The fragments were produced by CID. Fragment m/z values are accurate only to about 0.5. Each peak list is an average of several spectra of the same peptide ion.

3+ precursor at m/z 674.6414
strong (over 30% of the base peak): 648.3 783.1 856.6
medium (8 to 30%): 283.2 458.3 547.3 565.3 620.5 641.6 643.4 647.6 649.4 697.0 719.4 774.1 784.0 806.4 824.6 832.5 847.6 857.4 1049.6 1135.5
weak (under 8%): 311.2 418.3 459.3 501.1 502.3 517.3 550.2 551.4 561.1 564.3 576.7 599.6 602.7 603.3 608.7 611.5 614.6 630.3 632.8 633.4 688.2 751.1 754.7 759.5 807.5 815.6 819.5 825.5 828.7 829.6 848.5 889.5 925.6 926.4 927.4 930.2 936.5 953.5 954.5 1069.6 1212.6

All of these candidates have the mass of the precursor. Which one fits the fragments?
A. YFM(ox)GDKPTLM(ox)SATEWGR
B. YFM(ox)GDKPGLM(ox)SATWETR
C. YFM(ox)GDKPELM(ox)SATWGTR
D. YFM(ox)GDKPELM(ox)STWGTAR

A fits best.

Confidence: almost certain
Annotation:
y3: 418.3
y4: 547.3
y5: 648.3
y6: 719.4
y7: 806.4
y8: 953.5
y11^2: 632.8
y12^2: 697.0
y14^2: 783.1
y15^2: 856.6
y16^2: 930.2
y16^3: 620.5
b2: 311.2
b3: 458.3
b9: 1069.6
y14-H2O^2: 774.1
y15-H2O^2: 847.6
b11-H2O^2: 643.4
a2: 283.2
y5+i: 649.4
y7+i: 807.5
y8+i: 954.5